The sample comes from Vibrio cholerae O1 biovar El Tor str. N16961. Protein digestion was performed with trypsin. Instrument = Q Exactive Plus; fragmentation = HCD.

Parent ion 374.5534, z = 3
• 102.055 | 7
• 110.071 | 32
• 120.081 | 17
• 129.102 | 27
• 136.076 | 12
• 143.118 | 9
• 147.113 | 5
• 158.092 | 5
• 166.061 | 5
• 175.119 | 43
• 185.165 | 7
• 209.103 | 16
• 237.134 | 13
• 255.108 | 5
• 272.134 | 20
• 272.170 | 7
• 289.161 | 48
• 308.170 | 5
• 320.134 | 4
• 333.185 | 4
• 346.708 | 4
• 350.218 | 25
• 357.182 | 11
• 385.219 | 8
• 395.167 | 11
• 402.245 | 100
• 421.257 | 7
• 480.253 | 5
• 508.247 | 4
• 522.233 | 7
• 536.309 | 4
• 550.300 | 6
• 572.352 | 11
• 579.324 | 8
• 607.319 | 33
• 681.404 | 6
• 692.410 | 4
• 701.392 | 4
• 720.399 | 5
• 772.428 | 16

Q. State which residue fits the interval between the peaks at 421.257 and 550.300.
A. gap=129.043; residue=glutamate (E); residue mass=129.043

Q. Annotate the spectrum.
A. y1 at 175.12 | y2 at 289.16 | y3 at 402.25 | y5 at 572.35 | y6 at 701.39 | y7 at 772.43 | b3 at 350.22 | b4 at 421.26 | b5 at 550.30 | b6 at 607.32 | b7 at 720.40 | y1-NH3 at 158.09 | y2-NH3 at 272.13 | y3-NH3 at 385.22 | a2 at 185.17 | a6 at 579.32 | a7 at 692.41 | int HA at 209.10 | int VH at 237.13 | int VHA at 308.17 | int HAEG at 395.17 | imm(E) at 102.06 | imm(H) at 110.07

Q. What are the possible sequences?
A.
- LVHAEGIINR, probability 0.99